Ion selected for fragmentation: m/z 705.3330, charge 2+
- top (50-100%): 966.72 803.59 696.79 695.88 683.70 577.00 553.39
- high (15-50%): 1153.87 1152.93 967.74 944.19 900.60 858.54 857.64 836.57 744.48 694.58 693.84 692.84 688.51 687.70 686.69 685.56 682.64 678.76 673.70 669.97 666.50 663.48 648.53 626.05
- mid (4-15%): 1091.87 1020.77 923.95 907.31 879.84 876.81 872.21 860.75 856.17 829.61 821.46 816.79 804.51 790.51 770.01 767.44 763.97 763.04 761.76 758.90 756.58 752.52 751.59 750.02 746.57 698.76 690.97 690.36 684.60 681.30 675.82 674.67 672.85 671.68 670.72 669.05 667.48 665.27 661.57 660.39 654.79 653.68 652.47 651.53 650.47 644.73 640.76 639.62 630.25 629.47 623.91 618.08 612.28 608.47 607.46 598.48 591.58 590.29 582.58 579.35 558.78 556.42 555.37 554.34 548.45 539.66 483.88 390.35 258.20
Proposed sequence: AWGEYHIYASGR
Certainty: high
Modifications: none
Chemical formula: C65H88N18O18
Error: -0.7 ppm
Backbone bonds with an ion: 8 of 11
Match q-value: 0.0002
Precursor neutral mass: 1408.651 Da
Ion assignments:
m/z 390.35: y4
m/z 553.39: y5
m/z 666.50: y6
m/z 803.59: y7
m/z 966.72: y8
m/z 483.88: y8^2
m/z 548.45: y9^2
m/z 577.00: y10^2
m/z 669.97: y11^2
m/z 258.20: b2
m/z 607.46: b5
m/z 744.48: b6
m/z 857.64: b7
m/z 648.53: y6-H2O
m/z 829.61: a7
m/z 695.88: precursor-H2O^2
m/z 554.34: y5 iso1
m/z 667.48: y6 iso1
m/z 804.51: y7 iso1
m/z 858.54: b7 iso1
m/z 967.74: y8 iso1

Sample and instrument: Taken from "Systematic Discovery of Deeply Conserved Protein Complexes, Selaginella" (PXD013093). Sample source (organism): Selaginella moellendorffii. Recorded for this sample: run type: fraction series; material: green tissue; extract: native protein extract, size exclusion chromatography; fraction: SEC fraction 04. Cleaved with trypsin. The data come from Orbitrap Fusion Lumos. Fragment masses are of low resolution, good to about 0.5 m/z.